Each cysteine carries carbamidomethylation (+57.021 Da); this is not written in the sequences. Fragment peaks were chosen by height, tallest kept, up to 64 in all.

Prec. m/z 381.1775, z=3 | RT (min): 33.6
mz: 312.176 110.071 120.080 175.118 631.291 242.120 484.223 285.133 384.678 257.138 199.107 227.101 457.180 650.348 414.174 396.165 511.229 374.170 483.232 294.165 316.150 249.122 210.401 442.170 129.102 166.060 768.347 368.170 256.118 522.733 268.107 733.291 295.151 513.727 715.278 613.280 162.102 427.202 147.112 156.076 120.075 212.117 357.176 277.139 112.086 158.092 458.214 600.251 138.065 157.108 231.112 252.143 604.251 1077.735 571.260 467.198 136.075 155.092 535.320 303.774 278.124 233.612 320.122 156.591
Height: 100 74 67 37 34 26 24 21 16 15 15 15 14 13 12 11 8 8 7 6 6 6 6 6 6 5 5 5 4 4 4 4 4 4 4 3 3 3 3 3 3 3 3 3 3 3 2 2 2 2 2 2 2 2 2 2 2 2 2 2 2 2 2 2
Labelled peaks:
175.118  y(1)+ +R
312.176  y(2)+ +H
156.591  y(2)++
427.202  y(3)+ +D
484.223  y(4)+ +G
631.291  y(5)+ +F
316.150  y(5)++
768.347  y(6)+ +H
384.678  y(6)++
458.214  y(7)++ +F
522.733  y(8)++ +E
227.101  b(2)+ +PE
374.170  b(3)+ +F
511.229  b(4)+ +H
256.118  b(4)++
157.108  y(1)-H2O+
158.092  y(1)-NH3+
294.165  y(2)-H2O+
295.151  y(2)-NH3+
467.198  y(4)-NH3+
233.612  y(4)-H2O++
613.280  y(5)-H2O+
513.727  y(8)-H2O++
199.107  a(2)+
483.232  a(4)+
571.260  parent++
257.138  internal-FH-CO
285.133  internal-FH
320.122  internal-FGD
396.165  internal-EFH-H2O
414.174  internal-EFH
457.180  internal-HFGD
110.071  Imm-H
112.086  Imm-R-NH3
120.080  Imm-F
Match: PEFHFGDHR, 99%
PTMs: none | Formula: C52H68N16O14 | Calculated monoisotopic mass: 1140.5101 Da | Error: +0.5 ppm | Bonds covered: 8 of 8 | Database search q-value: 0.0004 | Measured neutral mass: 1140.511 Da | Specificity: one end was not made by the enzyme

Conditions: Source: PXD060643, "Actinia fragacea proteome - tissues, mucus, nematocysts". The specimen is from Actinia fragacea. Recorded for this sample: extract: SDT buffer protein extract, trypsin digest. The protease here was trypsin. What were the spectra measured on? Q Exactive HF.